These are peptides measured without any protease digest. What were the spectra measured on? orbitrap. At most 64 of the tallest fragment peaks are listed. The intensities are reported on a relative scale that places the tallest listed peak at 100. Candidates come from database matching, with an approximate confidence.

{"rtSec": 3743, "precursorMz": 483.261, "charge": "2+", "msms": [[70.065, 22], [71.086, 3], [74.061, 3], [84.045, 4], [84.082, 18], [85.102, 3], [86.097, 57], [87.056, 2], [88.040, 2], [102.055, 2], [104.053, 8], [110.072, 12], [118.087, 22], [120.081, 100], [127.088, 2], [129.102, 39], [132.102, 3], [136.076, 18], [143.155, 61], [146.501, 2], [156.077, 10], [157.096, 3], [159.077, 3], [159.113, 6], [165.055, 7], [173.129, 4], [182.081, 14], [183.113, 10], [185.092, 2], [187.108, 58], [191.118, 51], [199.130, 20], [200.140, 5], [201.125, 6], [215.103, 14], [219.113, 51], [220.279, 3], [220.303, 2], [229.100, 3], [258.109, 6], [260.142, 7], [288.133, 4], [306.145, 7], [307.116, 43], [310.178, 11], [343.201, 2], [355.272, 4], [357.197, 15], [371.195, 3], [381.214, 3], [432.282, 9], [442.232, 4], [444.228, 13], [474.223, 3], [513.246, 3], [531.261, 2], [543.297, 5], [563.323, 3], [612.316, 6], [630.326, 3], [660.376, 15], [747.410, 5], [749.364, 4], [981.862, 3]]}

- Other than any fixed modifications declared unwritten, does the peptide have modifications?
  Nope.

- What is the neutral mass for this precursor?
  It is 964.507 Da, since (m/z − 1.00728) × 2 gives that value.

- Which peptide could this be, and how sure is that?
  FASPMKSVV (very high)

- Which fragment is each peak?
  70.065 (immonium P), 84.082 (immonium K-17), 104.053 (immonium M), 118.087 (y1), 120.081 (immonium F), 191.118 (a2), 219.113 (b2), 288.133 (b3-18), 306.145 (b3), 357.197 (internal PMK), 432.282 (y4), 444.228 (internal SPMK), 543.297 (internal PMKSV), 563.323 (y5), 660.376 (y6), 747.410 (y7), 749.364 (b7)

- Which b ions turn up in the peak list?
  b2, b3 and b7.

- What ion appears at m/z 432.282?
  Ion: y4. m/z: 432.282. Corresponds to the last 4 residues (KSVV), charge 1+.

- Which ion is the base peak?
  m/z 120.081 is assigned as immonium F, that is, the immonium ion of phenylalanine.

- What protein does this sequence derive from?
  Sister chromatid cohesion protein PDS5 homolog A (PDS5A, Q29RF7), residues 791 to 799.